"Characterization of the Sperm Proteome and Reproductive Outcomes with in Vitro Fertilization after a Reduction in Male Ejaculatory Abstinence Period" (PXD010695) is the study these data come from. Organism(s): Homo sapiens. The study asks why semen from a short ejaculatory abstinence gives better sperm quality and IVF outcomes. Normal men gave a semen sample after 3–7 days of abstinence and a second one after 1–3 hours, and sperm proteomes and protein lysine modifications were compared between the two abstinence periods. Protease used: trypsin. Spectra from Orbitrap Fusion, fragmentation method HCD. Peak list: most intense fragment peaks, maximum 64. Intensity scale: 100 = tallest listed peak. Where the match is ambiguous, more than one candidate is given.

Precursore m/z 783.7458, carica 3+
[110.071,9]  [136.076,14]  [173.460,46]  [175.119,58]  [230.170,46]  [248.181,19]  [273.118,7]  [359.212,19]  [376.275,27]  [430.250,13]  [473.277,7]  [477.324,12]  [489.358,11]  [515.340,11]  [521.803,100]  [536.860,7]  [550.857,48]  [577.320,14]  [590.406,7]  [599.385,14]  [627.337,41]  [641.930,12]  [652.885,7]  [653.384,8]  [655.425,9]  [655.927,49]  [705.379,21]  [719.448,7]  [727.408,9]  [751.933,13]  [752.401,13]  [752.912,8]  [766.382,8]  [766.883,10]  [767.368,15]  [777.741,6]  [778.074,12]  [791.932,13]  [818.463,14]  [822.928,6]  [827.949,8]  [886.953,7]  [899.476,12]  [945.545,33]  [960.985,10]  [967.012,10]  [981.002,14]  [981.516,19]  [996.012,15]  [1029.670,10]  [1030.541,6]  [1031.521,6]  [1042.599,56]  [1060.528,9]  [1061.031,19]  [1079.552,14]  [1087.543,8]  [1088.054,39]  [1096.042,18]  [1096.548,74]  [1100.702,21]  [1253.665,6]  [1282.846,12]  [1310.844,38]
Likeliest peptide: (tmt)-EAFQIYDK(tmt)EASGYVDR (99%)
Modified residues: a TMT 6/10/11-plex tag on the N-terminus and a TMT 6/10/11-plex tag on K8 | Chemical formula: C100[13C]8H163N23[15N]2O33 | Calculated monoisotopic mass: 2348.2054 Da | Error: +4.3 ppm | Intensity explained: 43% | Protein match: EF-hand domain-containing protein 1 (EFHC1, Q5JVL4) | Residues: 581-596 | Measured neutral mass: 2348.216 Da
Peak assignments: y1+ 175.12; y7+ 767.37; y9+ 1253.67; y9++ 627.34; y11++ 766.38; y12++ 822.93; y13++ 886.95; y15++ 996.01; b1+ 359.21; b2+ 430.25; b3+ 577.32; b4+ 705.38; b5+ 818.46; b6+ 981.52; b7+ 1096.55; b8++ 727.41; b9++ 791.93; b12++ 899.48; b13++ 981.00; b14++ 1030.54; b15++ 1088.05; y2-NH3+ 273.12; b15-NH3++ 1079.55; precursor-H2O+++ 777.74; precursor-NH3+++ 778.07; imm(Y) 136.08; intact tag 230.17; y11++ 13C 766.88